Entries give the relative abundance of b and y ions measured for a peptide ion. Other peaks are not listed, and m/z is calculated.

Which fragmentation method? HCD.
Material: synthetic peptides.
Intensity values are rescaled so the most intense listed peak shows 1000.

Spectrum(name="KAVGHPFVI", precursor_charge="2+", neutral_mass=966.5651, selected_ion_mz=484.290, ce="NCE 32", mass_to_charge=np.array([493.288, 369.208, 475.292, 737.409, 231.170, 418.742, 839.477, 132.102, 295.674, 836.478, 247.148, 768.440, 200.139, 356.229, 590.341, 299.208, 669.372, 378.239, 612.350]), h=np.array([1000, 730, 360, 290, 280, 280, 160, 150, 150, 130, 110, 110, 60, 60, 60, 50, 50, 20, 20]), ion=["b5", "b7(2+)", "y4", "b7", "y2", "b8(2+)", "y8", "y1", "b6(2+)", "b8", "b5(2+)", "y7", "b2", "b4", "b6", "b3", "y6", "y3", "y5"])

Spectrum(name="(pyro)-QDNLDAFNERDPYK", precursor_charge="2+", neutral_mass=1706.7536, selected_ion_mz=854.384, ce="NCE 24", mass_to_charge=np.array([407.229, 1301.539, 570.278, 741.355, 569.220, 147.113, 341.109, 640.257, 454.193, 1068.511, 921.442, 1139.548, 678.357, 310.176, 627.791, 1254.575, 1561.655, 522.256, 1186.512, 807.400, 1030.411, 787.326, 534.759, 1398.592]), h=np.array([1000, 650, 490, 200, 150, 130, 130, 110, 100, 100, 90, 90, 80, 70, 70, 70, 70, 40, 40, 30, 30, 20, 10, 10]), ion=["y3", "b11", "y9(2+)", "y12(2+)", "b5", "y1", "b3", "b6", "b4", "y8", "y7", "y9", "y5", "y2", "y10(2+)", "y10", "b13", "y4", "b10", "y6", "b9", "b7", "y8(2+)", "b12"])

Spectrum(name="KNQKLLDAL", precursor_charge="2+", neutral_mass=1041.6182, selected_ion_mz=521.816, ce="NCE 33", mass_to_charge=np.array([203.139, 132.102, 420.751, 456.269, 371.204, 725.467, 499.299, 914.531, 612.383, 840.494, 318.166, 243.145, 363.237, 672.429, 911.531, 800.488, 431.250, 306.695, 544.334]), h=np.array([1000, 858, 786, 619, 381, 381, 357, 333, 310, 262, 238, 191, 191, 191, 191, 143, 119, 71, 48]), ion=["y2", "y1", "b7(2+)", "b8(2+)", "b3", "b6", "b4", "y8", "b5", "b7", "y3", "b2", "b6(2+)", "y6", "b8", "y7", "y4", "b5(2+)", "y5"])